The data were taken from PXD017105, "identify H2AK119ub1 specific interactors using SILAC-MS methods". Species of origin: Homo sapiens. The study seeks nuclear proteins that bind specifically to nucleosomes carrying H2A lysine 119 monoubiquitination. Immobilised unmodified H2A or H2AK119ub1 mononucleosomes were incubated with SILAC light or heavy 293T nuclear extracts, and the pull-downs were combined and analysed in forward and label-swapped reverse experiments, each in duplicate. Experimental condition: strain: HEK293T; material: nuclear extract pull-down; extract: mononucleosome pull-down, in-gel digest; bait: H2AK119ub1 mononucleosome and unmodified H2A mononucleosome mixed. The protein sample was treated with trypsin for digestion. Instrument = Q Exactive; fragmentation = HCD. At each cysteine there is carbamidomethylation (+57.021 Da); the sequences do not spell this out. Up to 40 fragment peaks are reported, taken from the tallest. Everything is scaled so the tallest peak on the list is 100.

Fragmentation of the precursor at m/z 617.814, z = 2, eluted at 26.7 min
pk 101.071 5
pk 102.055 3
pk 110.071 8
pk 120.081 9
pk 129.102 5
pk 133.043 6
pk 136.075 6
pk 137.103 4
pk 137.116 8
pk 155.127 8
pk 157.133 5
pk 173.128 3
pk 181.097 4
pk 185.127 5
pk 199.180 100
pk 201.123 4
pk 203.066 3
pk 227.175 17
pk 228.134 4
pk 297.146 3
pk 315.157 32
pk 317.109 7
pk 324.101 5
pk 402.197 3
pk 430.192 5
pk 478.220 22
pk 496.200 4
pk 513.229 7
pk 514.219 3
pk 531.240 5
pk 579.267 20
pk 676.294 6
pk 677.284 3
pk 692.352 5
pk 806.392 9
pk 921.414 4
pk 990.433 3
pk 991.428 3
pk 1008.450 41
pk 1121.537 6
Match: IISDNLTYCK(+8.01) 0.99
Mods: a heavy SILAC label on K10
Calculated mass: 1233.6155 Da
Matched intensity: 80%
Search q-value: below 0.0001
Protein match: Nucleolar protein 58 (NOP58, Q9Y2X3)
Location: 197-206
Residues the ladder does not order: none
Annotation:
| m/z | ion |
|---|---|
| 133.043 | imm(C(cam)) |
| 136.075 | imm(Y) |
| 137.116 | y1-H2O |
| 155.127 | y1 |
| 173.128 | int(IS-CO) |
| 199.180 | a2 |
| 201.123 | int(IS) |
| 203.066 | int(SD) |
| 227.175 | b2 |
| 228.134 | int(NL) |
| 297.146 | y2-H2O |
| 315.157 | y2 |
| 317.109 | int(SDN) |
| 324.101 | int(YC) |
| 430.192 | int(ISDN) |
| 478.220 | y3 |
| 579.267 | y4 |
| 692.352 | y5 |
| 806.392 | y6 |
| 921.414 | y7 |
| 990.433 | y8-H2O |
| 991.428 | y8-NH3 |
| 1008.450 | y8 |
| 1121.537 | y9 |